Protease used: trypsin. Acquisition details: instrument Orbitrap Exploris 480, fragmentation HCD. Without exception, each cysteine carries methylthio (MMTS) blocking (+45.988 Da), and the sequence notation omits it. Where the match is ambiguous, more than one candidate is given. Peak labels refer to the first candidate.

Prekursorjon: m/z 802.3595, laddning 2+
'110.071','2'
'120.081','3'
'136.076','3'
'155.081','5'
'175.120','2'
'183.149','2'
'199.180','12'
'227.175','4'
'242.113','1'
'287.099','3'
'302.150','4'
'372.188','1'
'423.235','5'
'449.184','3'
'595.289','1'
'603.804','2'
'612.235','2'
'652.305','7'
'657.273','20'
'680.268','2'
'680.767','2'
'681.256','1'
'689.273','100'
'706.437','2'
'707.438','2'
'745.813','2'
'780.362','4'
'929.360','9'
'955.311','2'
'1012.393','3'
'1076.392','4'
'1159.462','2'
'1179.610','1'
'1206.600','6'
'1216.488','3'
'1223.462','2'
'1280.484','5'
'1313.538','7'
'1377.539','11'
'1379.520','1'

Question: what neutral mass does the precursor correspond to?
It is 1602.704 Da, since (m/z − 1.00728) × 2 gives that value.

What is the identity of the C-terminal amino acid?
Arginine, R.

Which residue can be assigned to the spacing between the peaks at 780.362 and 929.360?
The two peaks differ by 148.998; this matches cysteine (C) with methylthio (MMTS) blocking, residue mass 148.997.

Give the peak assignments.
175.120 is y1 +R, 423.235 is y3 +FT, 595.289 is y5 +GD, 652.305 is y6 +G, 780.362 is y7 +Q, 929.360 is y8 +C, 1076.392 is y9 +M[+15.9949], 1223.462 is y10 +F, 612.235 is y10 2+, 1280.484 is y11 +G, 1377.539 is y12 +P, 689.273 is y12 2+, 745.813 is y13 2+ +I, 227.175 is b2 +II, 1012.393 is y9-CH4SO, 1159.462 is y10-CH4SO, 1216.488 is y11-CH4SO, 1313.538 is y12-CH4SO, 657.273 is y12-CH4SO 2+, 680.268 is y12-H2O 2+, 199.180 is a2, 155.081 is internal PG, 302.150 is internal PGF, 449.184 is internal PGFM[+15.9949], 120.081 is imm. F, 680.767 is y12-H2O 2+ isotope

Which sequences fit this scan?
IIPGFM[+15.9949]CQGGDFTR
Assignment confidence: confident, 99%
Also possible: nothing close

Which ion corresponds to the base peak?
m/z 689.273 is y12 2+: the last 12 residues (PGFMCQGGDFTR), charge 2+.

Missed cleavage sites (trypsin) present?
Count: 0.

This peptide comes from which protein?
Peptidyl-prolyl cis-trans isomerase A (Ppia, P10111), residues 56 to 69; number of other genes with the same peptide: 1.